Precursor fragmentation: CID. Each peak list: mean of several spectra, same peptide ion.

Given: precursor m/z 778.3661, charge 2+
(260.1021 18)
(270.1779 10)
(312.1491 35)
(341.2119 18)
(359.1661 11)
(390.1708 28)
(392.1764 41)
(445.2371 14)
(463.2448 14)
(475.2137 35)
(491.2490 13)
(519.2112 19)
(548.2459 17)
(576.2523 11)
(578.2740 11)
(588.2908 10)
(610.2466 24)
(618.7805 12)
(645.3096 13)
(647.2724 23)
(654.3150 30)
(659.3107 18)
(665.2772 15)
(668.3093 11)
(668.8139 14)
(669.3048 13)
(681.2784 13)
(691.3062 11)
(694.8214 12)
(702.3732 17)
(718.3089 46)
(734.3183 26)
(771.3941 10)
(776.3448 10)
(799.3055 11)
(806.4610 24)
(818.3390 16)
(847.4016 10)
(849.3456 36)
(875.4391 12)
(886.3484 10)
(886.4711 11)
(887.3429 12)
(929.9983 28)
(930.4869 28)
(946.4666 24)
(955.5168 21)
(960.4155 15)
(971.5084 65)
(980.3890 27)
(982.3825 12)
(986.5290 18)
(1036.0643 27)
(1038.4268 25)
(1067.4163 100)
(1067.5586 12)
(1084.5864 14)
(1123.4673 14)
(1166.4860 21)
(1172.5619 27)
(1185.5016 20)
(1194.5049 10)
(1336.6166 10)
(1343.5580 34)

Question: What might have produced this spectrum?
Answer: VLGTFGYHAPEYAM
Match probability: 99%
Not ruled out: none close

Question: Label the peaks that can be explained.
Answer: y12 at 1343.56 | b11 at 1172.56 | y9 at 1038.43 | b9 at 946.47 | y5 at 610.25 | y10 at 1185.50 | b12-H2O^2 at 659.31 | y7 at 818.34 | b12^2 M+1 at 668.81 | y6 at 681.28 | b12^2 M+2 at 669.30 | b8 at 875.44 | b13-H2O^2 at 694.82 | b12^2 at 668.31 | b3 at 270.18

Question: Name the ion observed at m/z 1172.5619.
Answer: Identity of m/z 1172.5619: b11 - the first 11 residues (VLGTFGYHAPE), charge 1+.